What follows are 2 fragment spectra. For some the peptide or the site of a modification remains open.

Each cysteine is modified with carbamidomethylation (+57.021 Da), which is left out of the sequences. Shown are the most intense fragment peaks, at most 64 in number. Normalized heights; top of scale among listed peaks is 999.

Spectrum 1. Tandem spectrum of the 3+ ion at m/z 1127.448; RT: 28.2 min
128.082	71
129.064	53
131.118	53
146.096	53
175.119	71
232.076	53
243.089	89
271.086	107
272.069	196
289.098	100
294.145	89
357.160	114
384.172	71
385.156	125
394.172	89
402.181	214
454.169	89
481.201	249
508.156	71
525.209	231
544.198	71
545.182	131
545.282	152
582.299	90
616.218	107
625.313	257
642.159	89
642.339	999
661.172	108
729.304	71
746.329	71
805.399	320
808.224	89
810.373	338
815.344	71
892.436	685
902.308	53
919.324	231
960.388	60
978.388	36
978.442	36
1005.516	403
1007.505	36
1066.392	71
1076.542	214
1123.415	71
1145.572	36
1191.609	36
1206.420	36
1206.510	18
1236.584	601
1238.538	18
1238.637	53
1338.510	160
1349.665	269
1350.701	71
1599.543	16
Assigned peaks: 394.172 [y3], 481.201 [y4], 919.324 [y7], 1066.392 [y8], 1123.415 [y9], 1338.510 [y11], 289.098 [b2], 402.181 [b3], 746.329 [b6], 810.373 [b13^2], 902.308 [y7-NH3], 271.086 [b2-H2O], 272.069 [b2-NH3], 384.172 [b3-H2O], 385.156 [b3-NH3], 544.198 [b4-H2O], 545.182 [b4-NH3], 616.218 [b5-NH3], 729.304 [b6-NH3], 815.344 [b7-H2O]
Top candidate: QCICALSYPPICRCM[Oxidation]DNTGFCYDSCSK as its M+1 isotope
Match probability: 0.65
Other candidates: QCICALSYP[Oxidation]PICRCMDNTGFCYDSCSK as its M+1 isotope (prob. 0.10); QCICALSYPP[Oxidation]ICRCMDNTGFCYDSCSK as its M+1 isotope (prob. 0.10)
The doubt is over which residue is modified.

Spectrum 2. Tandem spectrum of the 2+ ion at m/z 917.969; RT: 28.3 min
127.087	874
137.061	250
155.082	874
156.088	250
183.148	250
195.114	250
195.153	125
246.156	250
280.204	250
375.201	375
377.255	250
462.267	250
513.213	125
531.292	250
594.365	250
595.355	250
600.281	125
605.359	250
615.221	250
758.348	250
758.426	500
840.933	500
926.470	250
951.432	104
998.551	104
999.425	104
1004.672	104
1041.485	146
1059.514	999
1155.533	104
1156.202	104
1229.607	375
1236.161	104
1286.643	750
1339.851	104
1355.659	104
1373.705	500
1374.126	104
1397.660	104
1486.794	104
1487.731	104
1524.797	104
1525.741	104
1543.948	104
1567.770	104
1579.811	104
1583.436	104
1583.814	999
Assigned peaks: 246.156 [y2], 375.201 [y3], 1059.514 [y10], 1229.607 [y12], 1286.643 [y13], 1583.814 [y16], 840.933 [y17^2], 155.082 [b2], 462.267 [b5], 1041.485 [y10-H2O], 1355.659 [y14-H2O], 531.292 [b6-H2O], 758.426 [b9-H2O], 127.087 [a2], 195.114 [int. PP]
Top candidate: GPPPLSGGLPGTLNSDEAR
Match probability: 0.90

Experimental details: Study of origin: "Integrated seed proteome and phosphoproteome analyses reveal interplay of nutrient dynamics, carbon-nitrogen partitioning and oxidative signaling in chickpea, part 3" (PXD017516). Sample: Cicer arietinum. Phenol extraction with methanolic ammonium acetate precipitation, TFE-based in-solution trypsin digestion, TiO2 phosphopeptide enrichment; LC-MS/MS on TripleTOF 6600. Enzymatic digestion was performed using trypsin. Instrument used: TripleTOF 6600.